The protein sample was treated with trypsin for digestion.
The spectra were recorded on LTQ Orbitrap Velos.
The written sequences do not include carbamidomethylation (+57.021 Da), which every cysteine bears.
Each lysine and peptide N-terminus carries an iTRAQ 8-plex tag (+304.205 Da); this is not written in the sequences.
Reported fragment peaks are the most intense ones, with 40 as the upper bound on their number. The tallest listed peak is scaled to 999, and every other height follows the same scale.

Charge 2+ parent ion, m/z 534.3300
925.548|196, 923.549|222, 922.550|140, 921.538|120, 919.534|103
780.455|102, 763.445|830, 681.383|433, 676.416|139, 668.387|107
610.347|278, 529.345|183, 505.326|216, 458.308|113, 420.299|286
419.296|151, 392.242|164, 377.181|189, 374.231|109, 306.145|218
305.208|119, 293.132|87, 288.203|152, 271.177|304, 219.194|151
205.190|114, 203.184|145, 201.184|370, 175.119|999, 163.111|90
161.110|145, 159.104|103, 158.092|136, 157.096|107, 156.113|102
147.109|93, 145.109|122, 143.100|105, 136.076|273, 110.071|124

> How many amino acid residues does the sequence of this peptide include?
7 amino acid residues.

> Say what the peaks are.
y1 175.119
y2 288.203
y4 458.308
y5 529.345
y6 676.416
b1 392.242
b3 610.347
b4 681.383
b5 780.455
y1-NH3 158.092
y2-NH3 271.177

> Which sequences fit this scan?
SFAAVIR (confidence 0.99)